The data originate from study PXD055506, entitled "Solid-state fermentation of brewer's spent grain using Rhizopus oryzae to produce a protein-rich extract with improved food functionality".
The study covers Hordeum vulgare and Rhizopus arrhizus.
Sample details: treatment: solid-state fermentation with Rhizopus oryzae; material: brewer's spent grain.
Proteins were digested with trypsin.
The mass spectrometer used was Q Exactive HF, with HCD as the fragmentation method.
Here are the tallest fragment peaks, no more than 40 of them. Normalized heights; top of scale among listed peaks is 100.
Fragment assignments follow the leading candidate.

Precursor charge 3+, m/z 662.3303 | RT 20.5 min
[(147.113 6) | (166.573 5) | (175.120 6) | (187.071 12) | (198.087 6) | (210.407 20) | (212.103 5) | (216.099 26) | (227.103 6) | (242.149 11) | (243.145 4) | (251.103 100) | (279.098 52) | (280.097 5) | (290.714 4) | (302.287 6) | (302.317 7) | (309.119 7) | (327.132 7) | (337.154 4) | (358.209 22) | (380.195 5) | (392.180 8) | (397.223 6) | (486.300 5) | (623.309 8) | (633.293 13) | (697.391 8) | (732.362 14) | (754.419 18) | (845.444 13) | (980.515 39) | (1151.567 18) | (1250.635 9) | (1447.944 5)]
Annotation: 147.113 y1 | 187.071 int EG | 198.087 int QS-H2O | 212.103 int NP | 216.099 int QS | 227.103 int PE | 242.149 int LQ | 243.145 y2-H2O | 251.103 a2 | 279.098 b2 | 358.209 y3 | 392.180 b3 | 486.300 y4 | 623.309 int PEGPNK | 697.391 y6 | 754.419 y7 | 845.444 y16-NH3^2+ | 980.515 y9 | 1151.567 y11 | 1250.635 y12
Interpretation: DYLQSQVGNPEGPNKPNK
Estimated probability: 99%
Modified residues: none | Cleavages seen: 10 of 17 | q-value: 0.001 | Observed mass: 1983.969 Da | Order not shown by the fragments: D1-Y2, Q4-Q6, G8-N9, P10-E11, P13-N14, P16-N17